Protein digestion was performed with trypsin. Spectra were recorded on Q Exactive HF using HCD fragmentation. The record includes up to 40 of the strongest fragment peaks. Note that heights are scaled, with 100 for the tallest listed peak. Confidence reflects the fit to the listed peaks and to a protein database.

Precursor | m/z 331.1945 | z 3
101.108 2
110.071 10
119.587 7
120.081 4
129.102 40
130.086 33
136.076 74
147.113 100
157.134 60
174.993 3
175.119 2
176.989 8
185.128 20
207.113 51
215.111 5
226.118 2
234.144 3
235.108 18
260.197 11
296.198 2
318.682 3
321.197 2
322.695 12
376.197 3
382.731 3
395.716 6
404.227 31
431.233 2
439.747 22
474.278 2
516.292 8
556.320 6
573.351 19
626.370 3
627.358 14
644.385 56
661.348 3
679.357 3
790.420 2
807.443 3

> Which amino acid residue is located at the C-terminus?
Lysine [K].

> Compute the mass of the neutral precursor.
The expression (m/z − 1.00728) × 3 evaluates to 990.562 Da.

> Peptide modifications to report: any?
No, none to report.

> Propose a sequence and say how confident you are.
LAYAVRGNK
P(correct): 99%
Competing matches: none close

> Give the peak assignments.
101.11  imm K
129.10  y1-H2O
130.09  y1-NH3
136.08  imm Y
147.11  y1
157.13  a2
185.13  b2
207.11  internal-AY-CO
235.11  internal-AY
322.70  y6 2+
395.72  y7-NH3 2+
404.23  y7 2+
431.23  y8-NH3 2+
439.75  y8 2+
474.28  y4
556.32  y5-NH3
573.35  y5
627.36  y6-NH3
644.39  y6
790.42  y7-NH3
807.44  y7

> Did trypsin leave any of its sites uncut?
Missed after R6; count 1.

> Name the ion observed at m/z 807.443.
The peak at m/z 807.443 is assigned to y7, which represents the last 7 residues (YAVRGNK), charge 1+.